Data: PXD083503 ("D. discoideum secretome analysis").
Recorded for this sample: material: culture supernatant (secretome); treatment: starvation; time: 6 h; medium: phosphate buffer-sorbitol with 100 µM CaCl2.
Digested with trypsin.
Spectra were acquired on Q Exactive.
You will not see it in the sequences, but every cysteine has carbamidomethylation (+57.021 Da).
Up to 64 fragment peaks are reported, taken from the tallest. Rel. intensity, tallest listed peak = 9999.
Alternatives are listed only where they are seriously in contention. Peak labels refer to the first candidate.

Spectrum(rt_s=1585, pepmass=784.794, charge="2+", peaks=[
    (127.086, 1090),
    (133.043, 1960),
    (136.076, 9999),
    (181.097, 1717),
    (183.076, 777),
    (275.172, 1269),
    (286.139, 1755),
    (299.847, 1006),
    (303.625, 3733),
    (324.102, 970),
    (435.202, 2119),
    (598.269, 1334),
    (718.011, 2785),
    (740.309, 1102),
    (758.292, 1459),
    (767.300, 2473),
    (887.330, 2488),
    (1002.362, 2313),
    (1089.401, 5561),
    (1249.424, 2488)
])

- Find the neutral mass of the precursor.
  Subtract 1.00728 from the m/z and multiply the result by 2: 1567.573 Da.

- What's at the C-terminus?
  Lysine, symbol K.

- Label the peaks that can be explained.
  275.172 = y3 +GAK; 435.202 = y4 +C; 598.269 = y5 +Y; 758.292 = y6 +C; 887.330 = y7 +E; 1002.362 = y8 +D; 1089.401 = y9 +S; 1249.424 = y10 +C; 324.102 = internal YC; 133.043 = imm(C(cam)); 136.076 = imm(Y)

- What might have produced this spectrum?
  {"VGYCSDECYCGAK": "high"}

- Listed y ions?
  y3, y4, y5, y6, y7, y8, y9 and y10.